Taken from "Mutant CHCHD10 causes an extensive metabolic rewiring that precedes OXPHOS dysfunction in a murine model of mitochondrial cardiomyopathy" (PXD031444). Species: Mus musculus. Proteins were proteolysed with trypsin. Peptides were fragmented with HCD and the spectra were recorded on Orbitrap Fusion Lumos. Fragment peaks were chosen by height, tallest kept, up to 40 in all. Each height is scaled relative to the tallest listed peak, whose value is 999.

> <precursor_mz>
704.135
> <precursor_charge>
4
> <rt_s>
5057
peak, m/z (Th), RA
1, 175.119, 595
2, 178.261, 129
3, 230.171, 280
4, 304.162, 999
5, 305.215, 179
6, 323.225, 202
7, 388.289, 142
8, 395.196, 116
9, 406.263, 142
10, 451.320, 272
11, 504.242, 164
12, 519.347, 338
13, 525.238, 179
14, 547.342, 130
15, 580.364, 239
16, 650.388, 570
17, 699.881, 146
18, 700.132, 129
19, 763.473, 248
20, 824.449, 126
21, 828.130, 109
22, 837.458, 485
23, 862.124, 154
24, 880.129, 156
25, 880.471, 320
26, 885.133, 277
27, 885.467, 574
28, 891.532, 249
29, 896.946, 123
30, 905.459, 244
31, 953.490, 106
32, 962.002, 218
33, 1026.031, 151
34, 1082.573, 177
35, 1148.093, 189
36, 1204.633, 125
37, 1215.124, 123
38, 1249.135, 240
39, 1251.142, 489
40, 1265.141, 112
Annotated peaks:
- 175.12: y1
- 304.16: y2
- 305.22: intact tag
- 395.20: y6^2+
- 406.26: b1
- 504.24: y4
- 519.35: b2
- 525.24: y8^2+
- 650.39: b3
- 699.88: precursor-NH3^4+
- 700.13: precursor-NH3^4+ iso1
- 763.47: b4
- 837.46: b16^3+
- 880.47: b17^3+
- 891.53: b5
- 896.95: y12-NH3^2+
- 905.46: y12^2+
- 953.49: y13-NH3^2+
- 962.00: y13^2+
- 1026.03: y14^2+
- 1082.57: y15^2+
- 1148.09: y16^2+
- 1204.63: y17^2+
Suggested sequence: [+304.2071]-TLMLQIAK[+304.2071]QEMEREAEER (99%)
Modified residues: a TMTpro tag on the N-terminus and a TMTpro tag on K8; Intensity explained: 62%; Bond coverage: 11 of 17; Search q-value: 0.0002; Protein match: Troponin I, cardiac muscle (Tnni3, P48787); Neutral mass: 2812.511 Da